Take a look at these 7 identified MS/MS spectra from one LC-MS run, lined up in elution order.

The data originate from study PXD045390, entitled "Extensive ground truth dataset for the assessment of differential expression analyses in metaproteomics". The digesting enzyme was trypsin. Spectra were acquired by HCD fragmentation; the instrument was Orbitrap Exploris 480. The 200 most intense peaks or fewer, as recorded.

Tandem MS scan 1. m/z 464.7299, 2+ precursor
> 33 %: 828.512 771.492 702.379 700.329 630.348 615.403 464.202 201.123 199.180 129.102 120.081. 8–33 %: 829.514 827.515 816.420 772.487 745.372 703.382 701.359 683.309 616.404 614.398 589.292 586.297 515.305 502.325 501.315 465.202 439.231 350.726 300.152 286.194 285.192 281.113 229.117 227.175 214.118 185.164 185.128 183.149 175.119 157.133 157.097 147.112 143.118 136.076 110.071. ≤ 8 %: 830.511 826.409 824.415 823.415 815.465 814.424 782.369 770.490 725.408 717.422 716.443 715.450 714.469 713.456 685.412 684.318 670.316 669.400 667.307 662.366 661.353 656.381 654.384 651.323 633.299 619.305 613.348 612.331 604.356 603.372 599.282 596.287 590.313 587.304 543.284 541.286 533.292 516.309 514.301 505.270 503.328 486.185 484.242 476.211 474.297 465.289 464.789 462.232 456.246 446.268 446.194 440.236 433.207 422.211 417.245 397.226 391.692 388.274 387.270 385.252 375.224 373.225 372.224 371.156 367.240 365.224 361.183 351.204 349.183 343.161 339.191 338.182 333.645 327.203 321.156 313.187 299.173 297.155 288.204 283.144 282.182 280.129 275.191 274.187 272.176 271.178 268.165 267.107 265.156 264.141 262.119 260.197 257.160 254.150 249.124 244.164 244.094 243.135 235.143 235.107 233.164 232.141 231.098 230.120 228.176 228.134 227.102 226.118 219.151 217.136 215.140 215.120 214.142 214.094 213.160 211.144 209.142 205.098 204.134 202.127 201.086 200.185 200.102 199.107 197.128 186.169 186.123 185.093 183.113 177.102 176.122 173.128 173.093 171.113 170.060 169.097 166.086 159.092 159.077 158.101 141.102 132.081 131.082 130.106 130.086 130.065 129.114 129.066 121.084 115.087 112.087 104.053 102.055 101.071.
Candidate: DLNFTYR (prob. 95%)
Elemental formula: C42H61N11O13
Calculated monoisotopic mass: 927.4450 Da
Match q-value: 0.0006
Marked peaks: 112.087 R-NH3 immonium; 120.081 F immonium; 121.084 F immonium 13C; 129.114 R immonium; 136.076 Y immonium; 175.119 y1; 176.122 y1 13C; 201.123 a2; 202.127 a2 13C; 229.117 b2; 230.120 b2 13C; 321.156 y2-NH3; 338.182 y2; 343.161 b3; 439.231 y3; 440.236 y3 13C; 586.297 y4; 587.304 y4 13C; 683.309 y5-NH3; 684.318 y5-NH3 13C
Likely co-fragmented peptide: VGGVLNIVR (2+, m/z 463.79): 157.097 b2; 214.118 b3; 274.187 y2; 313.187 b4; 387.270 y3; 501.315 y4; 614.398 y5; 770.490 y7

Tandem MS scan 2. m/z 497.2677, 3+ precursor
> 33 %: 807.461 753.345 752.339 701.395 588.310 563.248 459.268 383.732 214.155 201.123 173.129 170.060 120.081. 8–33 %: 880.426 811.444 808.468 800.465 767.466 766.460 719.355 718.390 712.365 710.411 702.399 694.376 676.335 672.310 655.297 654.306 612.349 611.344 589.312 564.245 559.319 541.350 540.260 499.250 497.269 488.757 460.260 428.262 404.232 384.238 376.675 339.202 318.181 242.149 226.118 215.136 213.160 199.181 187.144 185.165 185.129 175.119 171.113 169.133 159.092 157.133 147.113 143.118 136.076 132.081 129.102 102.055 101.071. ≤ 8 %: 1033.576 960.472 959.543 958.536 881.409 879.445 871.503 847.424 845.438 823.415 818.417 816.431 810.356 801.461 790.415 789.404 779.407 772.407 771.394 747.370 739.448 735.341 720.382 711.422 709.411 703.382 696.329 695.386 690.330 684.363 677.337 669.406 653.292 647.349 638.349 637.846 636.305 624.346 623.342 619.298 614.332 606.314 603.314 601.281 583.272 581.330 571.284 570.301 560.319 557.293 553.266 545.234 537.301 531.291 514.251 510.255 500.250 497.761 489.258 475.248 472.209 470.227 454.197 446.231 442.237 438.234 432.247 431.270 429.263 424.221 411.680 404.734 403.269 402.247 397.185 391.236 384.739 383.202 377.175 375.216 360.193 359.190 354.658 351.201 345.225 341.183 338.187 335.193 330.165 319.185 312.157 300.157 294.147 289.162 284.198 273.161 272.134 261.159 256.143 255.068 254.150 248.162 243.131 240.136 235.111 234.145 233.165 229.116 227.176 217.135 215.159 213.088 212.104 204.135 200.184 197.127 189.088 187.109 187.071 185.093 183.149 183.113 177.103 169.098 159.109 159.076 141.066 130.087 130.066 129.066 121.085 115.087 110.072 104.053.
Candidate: SLETTSAVIEGINR (prob. 99%)
Elemental formula: C62H108N18O24
Calculated monoisotopic mass: 1488.7784 Da
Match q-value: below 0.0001
Marked peaks: 102.055 E immonium; 173.129 a2; 175.119 y1; 183.113 b2-H2O; 201.123 b2; 272.134 y2-NH3; 284.198 internal AVI; 289.162 y2; 300.157 internal IEG; 312.157 b3-H2O; 330.165 b3; 351.201 y6++; 359.190 internal TSAV; 384.238 y3-H2O; 402.247 y3; 442.237 y4-NH3; 459.268 y4; 497.269 precursor+++; 514.251 b5-H2O; 570.301 y5-H2O; 571.284 y5-NH3; 588.310 y5; 589.312 y5 13C; 601.281 b6-H2O; 619.298 b6; 684.363 y6-NH3; 690.330 b7; 701.395 y6; 702.399 y6 13C; 771.394 b8-H2O; 789.404 b8; 800.465 y7; 871.503 y8; 958.536 y9; 959.543 y9 13C
Likely co-fragmented peptide: WPVYLSTK (2+, m/z 497.27): 147.113 y1; 248.162 y2; 335.193 y3; 611.344 y5; 710.411 y6; 807.461 y7

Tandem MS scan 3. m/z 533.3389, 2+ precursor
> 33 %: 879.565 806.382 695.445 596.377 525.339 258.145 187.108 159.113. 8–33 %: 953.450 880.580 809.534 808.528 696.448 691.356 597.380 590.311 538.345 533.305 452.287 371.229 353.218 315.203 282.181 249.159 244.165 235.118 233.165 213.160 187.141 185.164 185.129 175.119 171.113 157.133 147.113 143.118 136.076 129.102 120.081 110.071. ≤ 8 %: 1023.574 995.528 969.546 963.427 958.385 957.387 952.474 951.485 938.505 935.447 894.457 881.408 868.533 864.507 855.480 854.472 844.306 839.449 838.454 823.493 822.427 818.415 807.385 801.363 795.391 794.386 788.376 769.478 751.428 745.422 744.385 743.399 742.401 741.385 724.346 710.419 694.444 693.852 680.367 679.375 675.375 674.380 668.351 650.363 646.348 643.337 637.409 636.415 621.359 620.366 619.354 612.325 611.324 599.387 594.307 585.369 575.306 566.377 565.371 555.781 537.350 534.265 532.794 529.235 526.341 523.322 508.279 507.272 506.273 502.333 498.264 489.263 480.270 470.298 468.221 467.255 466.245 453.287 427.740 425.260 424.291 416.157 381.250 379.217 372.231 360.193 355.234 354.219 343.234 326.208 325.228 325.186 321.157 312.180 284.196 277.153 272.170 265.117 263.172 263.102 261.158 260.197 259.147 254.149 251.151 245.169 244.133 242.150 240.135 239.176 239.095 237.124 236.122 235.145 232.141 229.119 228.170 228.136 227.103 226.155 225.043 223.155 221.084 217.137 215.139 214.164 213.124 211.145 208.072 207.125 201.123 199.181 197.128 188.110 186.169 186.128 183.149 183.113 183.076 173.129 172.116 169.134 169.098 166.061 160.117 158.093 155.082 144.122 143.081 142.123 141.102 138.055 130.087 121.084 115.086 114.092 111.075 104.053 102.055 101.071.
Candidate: SVALVAPLAPK (prob. 99%)
Elemental formula: C50H88N12O13
Calculated monoisotopic mass: 1064.6594 Da
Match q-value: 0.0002
Marked peaks: 129.102 y1-H2O; 130.087 y1-NH3; 143.118 internal VA-CO; 144.122 internal VA-CO 13C; 147.113 y1; 157.133 internal AL-CO; 159.113 a2; 160.117 a2 13C; 169.098 b2-H2O; 171.113 internal VA; 172.116 internal VA 13C; 183.149 internal PL-CO; 185.129 internal AL; 185.164 internal LV-CO; 186.169 internal LV-CO 13C; 187.108 b2; 188.110 b2 13C; 211.145 internal PL; 213.160 internal LV; 214.164 internal LV 13C; 226.155 y2-H2O; 240.135 b3-H2O; 244.165 y2; 245.169 y2 13C; 258.145 b3; 259.147 b3 13C; 263.172 y5++; 282.181 internal APL; 284.196 internal VAL; 315.203 y3; 343.234 a4; 353.218 b4-H2O; 354.219 b4-H2O 13C; 355.234 internal ALVA; 371.229 b4; 372.231 b4 13C; 381.250 internal LVAP; 452.287 b5-H2O; 453.287 b5-H2O 13C; 470.298 b5; 523.322 b6-H2O; 525.339 y5; 526.341 y5 13C; 596.377 y6; 597.380 y6 13C; 695.445 y7; 696.448 y7 13C; 808.528 y8; 809.534 y8 13C; 879.565 y9
Likely co-fragmented peptide: IFDTGGMLGR (2+, m/z 533.77): 175.119 y1; 232.141 y2; 261.158 b2; 590.311 y6; 691.356 y7; 806.382 y8; 953.450 y9

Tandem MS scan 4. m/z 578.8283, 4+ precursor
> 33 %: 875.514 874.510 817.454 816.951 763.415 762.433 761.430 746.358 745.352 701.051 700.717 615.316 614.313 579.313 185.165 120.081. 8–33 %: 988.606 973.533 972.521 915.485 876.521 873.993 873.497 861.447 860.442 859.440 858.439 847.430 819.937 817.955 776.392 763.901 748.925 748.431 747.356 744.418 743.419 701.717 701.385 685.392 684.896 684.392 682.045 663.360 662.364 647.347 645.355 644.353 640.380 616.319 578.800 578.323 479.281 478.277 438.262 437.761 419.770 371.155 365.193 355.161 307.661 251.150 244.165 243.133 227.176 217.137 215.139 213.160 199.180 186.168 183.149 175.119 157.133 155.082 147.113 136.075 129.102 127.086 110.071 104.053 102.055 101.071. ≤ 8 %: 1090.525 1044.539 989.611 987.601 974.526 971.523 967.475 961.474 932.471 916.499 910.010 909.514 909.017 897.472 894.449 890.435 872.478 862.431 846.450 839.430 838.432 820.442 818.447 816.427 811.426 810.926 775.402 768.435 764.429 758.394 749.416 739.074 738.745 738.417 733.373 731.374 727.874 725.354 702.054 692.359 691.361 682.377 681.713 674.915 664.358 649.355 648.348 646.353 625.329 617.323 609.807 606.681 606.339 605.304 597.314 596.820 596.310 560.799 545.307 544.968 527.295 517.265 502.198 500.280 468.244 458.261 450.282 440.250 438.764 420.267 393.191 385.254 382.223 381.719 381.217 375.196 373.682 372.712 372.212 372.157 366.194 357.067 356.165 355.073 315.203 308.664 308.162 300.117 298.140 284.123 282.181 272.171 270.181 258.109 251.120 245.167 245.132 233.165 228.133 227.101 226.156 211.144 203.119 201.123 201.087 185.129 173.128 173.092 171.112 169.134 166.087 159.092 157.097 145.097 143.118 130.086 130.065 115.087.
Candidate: VLGPEAIHQGVMLETRPLPVR (prob. 99%)
Elemental formula: C103H174N30O28S
Calculated monoisotopic mass: 2311.2835 Da
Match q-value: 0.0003
Marked peaks: 101.071 Q immonium; 102.055 E immonium; 104.053 M immonium; 110.071 H immonium; 175.119 y1; 185.165 a2; 186.168 a2 13C; 213.160 b2; 270.181 b3; 284.123 internal GPE; 298.140 internal PEA; 355.161 internal GPEA; 356.165 internal GPEA 13C; 419.770 y7++; 500.280 internal LETR; 544.968 y14+++; 545.307 y14+++ 13C; 606.339 y10++; 681.713 y18+++; 682.045 y18+++ 13C; 682.377 y18+++ 13C2; 684.392 y12++; 684.896 y12++ 13C; 685.392 y12++ 13C2; 700.717 y19+++; 701.051 y19+++ 13C; 701.385 y19+++ 13C2; 701.717 y19+++ 13C3; 738.417 y20+++; 738.745 y20+++ 13C; 739.074 y20+++ 13C2; 748.431 y13++; 748.925 y13++ 13C; 816.951 y14++; 817.454 y14++ 13C; 817.955 y14++ 13C2; 873.497 y15++; 873.993 y15++ 13C; 909.017 y16++; 909.514 y16++ 13C; 910.010 y16++ 13C2; 971.523 b18++; 973.533 y17++
Likely co-fragmented peptide: LHNIPSVIIMPSDAPK (3+, m/z 577.99): 147.113 y1; 244.165 y2; 251.150 b2; 315.203 y3; 365.193 b3; 478.277 b4; 517.265 y5; 614.313 y6; 662.364 b6; 745.352 y7; 761.430 b7; 858.439 y8; 874.510 b8; 987.601 b9

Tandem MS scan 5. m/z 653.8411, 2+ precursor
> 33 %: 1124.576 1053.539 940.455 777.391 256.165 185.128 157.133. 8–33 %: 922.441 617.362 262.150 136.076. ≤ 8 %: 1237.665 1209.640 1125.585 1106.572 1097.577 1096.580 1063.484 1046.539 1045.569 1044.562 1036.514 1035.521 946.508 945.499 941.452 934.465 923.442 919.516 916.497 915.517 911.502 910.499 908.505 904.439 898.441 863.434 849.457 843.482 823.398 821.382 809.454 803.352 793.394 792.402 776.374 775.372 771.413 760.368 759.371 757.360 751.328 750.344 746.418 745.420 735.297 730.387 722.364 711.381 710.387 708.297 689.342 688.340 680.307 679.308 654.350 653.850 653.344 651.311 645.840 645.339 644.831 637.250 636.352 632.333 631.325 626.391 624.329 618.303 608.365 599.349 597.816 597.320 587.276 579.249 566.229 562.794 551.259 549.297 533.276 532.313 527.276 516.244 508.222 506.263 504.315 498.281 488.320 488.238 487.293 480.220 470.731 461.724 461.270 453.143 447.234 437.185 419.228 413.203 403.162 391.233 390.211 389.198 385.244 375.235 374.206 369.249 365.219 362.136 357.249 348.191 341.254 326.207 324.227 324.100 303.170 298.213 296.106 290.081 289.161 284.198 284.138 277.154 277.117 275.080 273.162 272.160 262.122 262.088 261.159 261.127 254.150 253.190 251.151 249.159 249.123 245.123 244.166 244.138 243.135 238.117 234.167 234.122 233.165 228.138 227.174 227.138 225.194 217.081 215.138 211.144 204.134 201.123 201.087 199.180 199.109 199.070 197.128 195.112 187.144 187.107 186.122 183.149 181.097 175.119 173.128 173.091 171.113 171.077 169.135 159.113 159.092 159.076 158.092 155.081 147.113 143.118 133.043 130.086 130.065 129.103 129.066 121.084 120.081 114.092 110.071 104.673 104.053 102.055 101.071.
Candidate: TGLLFSGPSGWGK (prob. 90%)
Elemental formula: C61H91N15O17
Calculated monoisotopic mass: 1305.6717 Da
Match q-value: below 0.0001
Marked peaks: 120.081 F immonium; 121.084 F immonium 13C; 129.103 y1-H2O; 130.086 y1-NH3; 147.113 y1; 159.076 b2; 159.092 W immonium; 186.122 y2-H2O; 187.107 y2-NH3; 204.134 y2; 244.166 a3; 254.150 b3-H2O; 272.160 b3; 273.162 b3 13C; 357.249 a4; 385.244 b4; 390.211 y3; 447.234 y4; 461.724 y9++; 504.315 a5; 532.313 b5; 631.325 y6; 632.333 y6 13C; 644.831 precursor-H2O++; 645.339 precursor-H2O++ 13C; 645.840 precursor-H2O++ 13C2; 688.340 y7; 689.342 y7 13C; 757.360 y8-H2O; 775.372 y8; 776.374 y8 13C; 922.441 y9; 923.442 y9 13C; 1035.521 y10

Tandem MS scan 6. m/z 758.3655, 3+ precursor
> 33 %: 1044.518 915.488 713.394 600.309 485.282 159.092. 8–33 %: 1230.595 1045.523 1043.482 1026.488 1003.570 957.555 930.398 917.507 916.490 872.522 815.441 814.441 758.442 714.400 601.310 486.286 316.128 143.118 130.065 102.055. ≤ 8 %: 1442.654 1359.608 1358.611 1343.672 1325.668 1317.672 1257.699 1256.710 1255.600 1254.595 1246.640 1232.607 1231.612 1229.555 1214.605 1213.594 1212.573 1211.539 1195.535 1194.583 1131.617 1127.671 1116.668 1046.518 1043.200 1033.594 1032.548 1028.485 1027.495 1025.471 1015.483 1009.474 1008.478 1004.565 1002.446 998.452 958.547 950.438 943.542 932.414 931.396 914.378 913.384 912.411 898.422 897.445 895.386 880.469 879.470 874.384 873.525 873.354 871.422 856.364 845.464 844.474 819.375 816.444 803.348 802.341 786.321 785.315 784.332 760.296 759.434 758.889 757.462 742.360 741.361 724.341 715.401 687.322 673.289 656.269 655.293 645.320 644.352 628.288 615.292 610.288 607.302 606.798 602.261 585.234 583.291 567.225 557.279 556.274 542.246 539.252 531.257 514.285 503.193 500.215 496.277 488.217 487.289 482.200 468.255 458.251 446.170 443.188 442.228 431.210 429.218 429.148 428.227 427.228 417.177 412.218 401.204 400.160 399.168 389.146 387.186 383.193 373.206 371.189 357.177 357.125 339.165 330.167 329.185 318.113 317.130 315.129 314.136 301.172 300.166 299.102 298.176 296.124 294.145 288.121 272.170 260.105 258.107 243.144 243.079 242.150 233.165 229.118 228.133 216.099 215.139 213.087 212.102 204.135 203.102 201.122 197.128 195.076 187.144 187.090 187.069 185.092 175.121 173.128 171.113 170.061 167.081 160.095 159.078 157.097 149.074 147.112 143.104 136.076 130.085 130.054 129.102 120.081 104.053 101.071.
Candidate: GLGEMNAEQLWETTLDPNVR (prob. 99%)
Elemental formula: C97H153N27O34S
Calculated monoisotopic mass: 2272.0794 Da
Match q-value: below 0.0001
Marked peaks: 101.071 Q immonium; 102.055 E immonium; 104.053 M immonium; 143.118 a2; 159.092 W immonium; 160.095 W immonium 13C; 171.113 b2; 175.121 y1; 185.092 internal DP-CO; 187.144 internal TL-CO; 197.128 internal TL-H2O; 201.122 internal LD-CO; 203.102 internal TT; 212.102 internal PN; 213.087 internal DP; 215.139 internal TL; 228.133 b3; 229.118 internal LD; 242.150 internal QL; 243.144 y4++; 258.107 internal EQ; 315.129 internal NAE; 316.128 internal WE; 317.130 internal MNA; 318.113 internal GEM; 330.167 internal TLD; 339.165 b4-H2O; 357.177 b4; 371.189 internal EQL; 399.168 internal WET-H2O; 417.177 internal WET; 428.227 internal QLW; 431.210 internal TTLD; 442.228 internal AEQL; 443.188 internal NAEQ; 458.251 y8++; 468.255 y4-NH3; 485.282 y4; 486.286 y4 13C; 487.289 y4 13C2; 488.217 b5; 585.234 b6-NH3; 600.309 y5; 601.310 y5 13C; 602.261 b6; 606.798 y10-H2O++; 607.302 y10-H2O++ 13C; 656.269 b7-NH3; 713.394 y6; 714.400 y6 13C; 715.401 y6 13C2; 784.332 b8-H2O; 785.315 b8-NH3; 786.321 b8-NH3 13C; 802.341 b8; 803.348 b8 13C; 814.441 y7; 815.441 y7 13C; 816.444 y7 13C2; 915.488 y8; 916.490 y8 13C; 930.398 b9; 931.396 b9 13C; 1015.483 a10; 1025.471 b10-H2O; 1043.482 b10; 1211.539 b11-H2O; 1213.594 y10-NH3; 1214.605 y10-NH3 13C; 1229.555 b11; 1358.611 b12; 1359.608 b12 13C
Likely co-fragmented peptide: MQEGILSLMQLPR (2+, m/z 758.40): 260.105 b2; 272.170 y2; 389.146 b3; 446.170 b4; 644.352 y5; 844.474 y7; 957.555 y8; 1256.710 y11

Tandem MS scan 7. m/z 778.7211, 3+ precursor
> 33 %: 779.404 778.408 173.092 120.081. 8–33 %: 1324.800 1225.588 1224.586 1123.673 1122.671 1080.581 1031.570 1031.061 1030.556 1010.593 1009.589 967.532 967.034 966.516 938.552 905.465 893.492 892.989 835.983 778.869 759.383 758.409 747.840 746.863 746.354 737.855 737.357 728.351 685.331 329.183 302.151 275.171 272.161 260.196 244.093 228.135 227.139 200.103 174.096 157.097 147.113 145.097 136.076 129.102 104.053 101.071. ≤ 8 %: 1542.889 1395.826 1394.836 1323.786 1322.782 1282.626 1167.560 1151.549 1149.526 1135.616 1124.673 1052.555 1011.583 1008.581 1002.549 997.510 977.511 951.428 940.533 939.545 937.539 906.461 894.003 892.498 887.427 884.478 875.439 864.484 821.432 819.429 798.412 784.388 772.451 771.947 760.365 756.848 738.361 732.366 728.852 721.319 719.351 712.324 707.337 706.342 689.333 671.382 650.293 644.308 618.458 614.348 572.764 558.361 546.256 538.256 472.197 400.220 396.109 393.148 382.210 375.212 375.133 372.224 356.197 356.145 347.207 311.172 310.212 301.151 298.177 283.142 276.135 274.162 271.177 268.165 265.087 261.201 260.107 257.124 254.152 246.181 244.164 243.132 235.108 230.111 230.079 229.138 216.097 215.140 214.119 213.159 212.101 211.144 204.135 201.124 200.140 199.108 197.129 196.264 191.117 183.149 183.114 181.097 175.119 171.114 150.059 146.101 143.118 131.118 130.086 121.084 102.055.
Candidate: AQEVNEIVNLGDFFSGPLEAGK (prob. 99%)
Elemental formula: C104H160N26O35
Calculated monoisotopic mass: 2333.1539 Da
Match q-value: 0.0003
Marked peaks: 101.071 Q immonium; 102.055 E immonium; 120.081 F immonium; 121.084 F immonium 13C; 129.102 y1-H2O; 130.086 y1-NH3; 147.113 y1; 200.103 b2; 204.135 y2; 268.165 internal GPL; 275.171 y3; 301.151 a3; 614.348 y6; 671.382 y7; 758.409 y8; 784.388 b7; 905.465 y9; 906.461 y9 13C; 997.510 b9; 1052.555 y10; 1167.560 y11; 1224.586 y12; 1225.588 y12 13C; 1282.626 b12